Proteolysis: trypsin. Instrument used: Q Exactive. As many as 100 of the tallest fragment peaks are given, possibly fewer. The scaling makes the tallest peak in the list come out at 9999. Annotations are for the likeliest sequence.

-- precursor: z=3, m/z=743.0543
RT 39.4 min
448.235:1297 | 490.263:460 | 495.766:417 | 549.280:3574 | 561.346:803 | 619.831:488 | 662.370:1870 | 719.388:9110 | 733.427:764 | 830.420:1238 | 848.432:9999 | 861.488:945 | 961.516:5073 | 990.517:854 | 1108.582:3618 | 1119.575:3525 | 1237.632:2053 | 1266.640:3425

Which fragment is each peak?
y3+: 448.235
b9++: 495.766
y4+: 549.280
b5+: 561.346
y5+: 662.370
y6+: 719.388
b7+: 733.427
y7-H2O+: 830.420
y7+: 848.432
b8+: 861.488
y8+: 961.516
b9+: 990.517
y9+: 1108.582
b10+: 1119.575
y10+: 1237.632
b11+: 1266.640

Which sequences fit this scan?
1. VKGYITAQEEFLEGITWSR (secure)

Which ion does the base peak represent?
m/z 848.432 is due to y7+, that is, the last 7 residues (EGITWSR), charge 1+.

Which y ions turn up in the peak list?
y3, y4, y5, y6, y7, y8, y9 and y10.

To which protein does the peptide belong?
Lipoxygenase 2, chloroplastic (LOX2, P38418), residues 75 to 93; number of other genes with the same peptide: 4.

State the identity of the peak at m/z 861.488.
The ion b8+ gives the peak at m/z 861.488; it corresponds to the first 8 residues (VKGYITAQ), charge 1+.